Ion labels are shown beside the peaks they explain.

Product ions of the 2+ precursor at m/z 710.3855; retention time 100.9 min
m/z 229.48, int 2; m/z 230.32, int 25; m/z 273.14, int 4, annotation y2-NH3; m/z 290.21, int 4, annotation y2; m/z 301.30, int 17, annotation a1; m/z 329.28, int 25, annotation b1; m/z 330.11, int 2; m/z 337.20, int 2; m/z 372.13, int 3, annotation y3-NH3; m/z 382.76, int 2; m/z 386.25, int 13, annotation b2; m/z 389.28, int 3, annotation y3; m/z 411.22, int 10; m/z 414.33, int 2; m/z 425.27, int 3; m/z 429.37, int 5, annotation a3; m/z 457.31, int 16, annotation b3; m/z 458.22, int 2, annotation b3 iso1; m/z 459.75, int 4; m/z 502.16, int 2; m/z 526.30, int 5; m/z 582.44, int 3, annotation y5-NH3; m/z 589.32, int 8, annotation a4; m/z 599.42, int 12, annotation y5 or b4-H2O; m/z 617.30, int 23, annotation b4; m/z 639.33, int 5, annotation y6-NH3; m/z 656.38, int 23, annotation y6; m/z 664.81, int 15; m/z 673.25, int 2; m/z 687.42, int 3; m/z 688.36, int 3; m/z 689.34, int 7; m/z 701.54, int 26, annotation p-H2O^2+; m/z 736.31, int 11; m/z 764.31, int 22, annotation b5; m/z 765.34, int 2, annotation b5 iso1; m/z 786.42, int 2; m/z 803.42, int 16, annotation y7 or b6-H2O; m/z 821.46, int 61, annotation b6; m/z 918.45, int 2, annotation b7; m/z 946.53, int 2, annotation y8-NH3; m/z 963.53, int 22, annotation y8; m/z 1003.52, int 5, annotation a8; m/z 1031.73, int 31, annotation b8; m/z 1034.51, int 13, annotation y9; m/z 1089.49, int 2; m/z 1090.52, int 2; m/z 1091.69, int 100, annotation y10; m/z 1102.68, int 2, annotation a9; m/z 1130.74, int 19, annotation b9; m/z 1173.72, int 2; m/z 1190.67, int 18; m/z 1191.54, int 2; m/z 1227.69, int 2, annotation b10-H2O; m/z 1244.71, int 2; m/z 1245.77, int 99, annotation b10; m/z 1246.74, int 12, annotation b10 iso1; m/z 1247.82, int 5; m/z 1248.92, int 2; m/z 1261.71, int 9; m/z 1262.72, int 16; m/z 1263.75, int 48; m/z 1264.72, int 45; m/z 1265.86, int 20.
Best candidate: [TMT6plex]-VGAC[Carbamidomethyl]FGPLVDR, almost certain, 99%
Modified residues: a TMT 6/10/11-plex tag on the N-terminus and carbamidomethylation on C4
Precursor mass error: +1.5 ppm
Matched intensity: 69%
Bond coverage: 10 of 10
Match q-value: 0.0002
From protein: Trehalase (PAPYR_6111, A0ABQ8UFV5)
Location: 682-692
Protein's organism: Paratrimastix pyriformis
Precursor neutral mass: 1418.756 Da

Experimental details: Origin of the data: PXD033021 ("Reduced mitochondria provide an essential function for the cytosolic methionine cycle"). The sample originates from Paratrimastix pyriformis. Experimental condition: material: cells; tmt channels: differential centrifugation subcellular fractions (LOPIT). Protein digestion was performed with trypsin. Spectra were acquired by CID fragmentation; the instrument was Orbitrap Fusion. The fragment scans are low resolution (about ±0.5 m/z).